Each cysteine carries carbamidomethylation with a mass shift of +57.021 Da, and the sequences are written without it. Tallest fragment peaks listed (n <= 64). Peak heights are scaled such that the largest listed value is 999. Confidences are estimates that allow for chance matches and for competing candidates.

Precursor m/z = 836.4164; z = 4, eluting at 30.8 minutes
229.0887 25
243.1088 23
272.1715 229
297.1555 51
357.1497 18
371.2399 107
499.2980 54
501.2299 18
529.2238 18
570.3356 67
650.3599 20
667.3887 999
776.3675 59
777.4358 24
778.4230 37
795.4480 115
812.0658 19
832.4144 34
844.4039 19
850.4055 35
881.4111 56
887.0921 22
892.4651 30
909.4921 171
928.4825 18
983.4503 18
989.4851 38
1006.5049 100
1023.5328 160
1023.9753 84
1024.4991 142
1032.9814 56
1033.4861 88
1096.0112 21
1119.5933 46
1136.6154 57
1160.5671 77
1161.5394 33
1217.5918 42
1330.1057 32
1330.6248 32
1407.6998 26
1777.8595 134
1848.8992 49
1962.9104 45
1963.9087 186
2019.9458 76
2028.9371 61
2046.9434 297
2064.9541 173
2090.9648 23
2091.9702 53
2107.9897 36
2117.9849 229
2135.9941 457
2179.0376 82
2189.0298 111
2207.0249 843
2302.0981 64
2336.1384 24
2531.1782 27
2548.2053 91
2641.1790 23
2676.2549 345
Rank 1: DQDGLKHSPTATRPSAN[+0.9840]GETAALNNQPAQVPR
Confidence in the match: 80%
Runners-up: something else 20%
Labelled peaks:
667.3887 → y6
2207.0249 → b22
2135.9941 → b21
2676.2549 → b26
2046.9434 → b20-H2O
2117.9849 → b21-H2O
272.1715 → y2
1963.9087 → b19
2064.9541 → b20
909.4921 → y8
1023.5328 → y9
1024.4991 → b30³⁺
1777.8595 → b17
795.4480 → y7
2189.0298 → b22-H2O
371.2399 → y3
1006.5049 → y9-NH3
2548.2053 → b25
1033.4861 → b20²⁺ 13C
1023.9753 → b20-H2O²⁺
2179.0376 → a22
1160.5671 → b23²⁺
570.3356 → y5
2302.0981 → b23-H2O
776.3675 → b7-H2O
1136.6154 → y10
881.4111 → b8
1032.9814 → b20²⁺
499.2980 → y4
297.1555 → int(QPA)
1119.5933 → y10-NH3
1217.5918 → b24²⁺
778.4230 → y7-NH3
2107.9897 → a21
892.4651 → y8-NH3
2531.1782 → b25-NH3
1407.6998 → b13
243.1088 → int(NQ)
650.3599 → y6-NH3
812.0658 → b24³⁺
529.2238 → b5
501.2299 → a5
357.1497 → int(NNQ)

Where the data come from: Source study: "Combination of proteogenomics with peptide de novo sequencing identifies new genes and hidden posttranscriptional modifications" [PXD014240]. The sample was sourced from Sordaria macrospora. The sample: strain: R19027 (wild type); genotype: wild type; genome: PRJNA391581; material: mycelium; time: 7 days; medium: BMM liquid medium; method: trypsin digestion, pH 8. The proteins were cleaved with trypsin.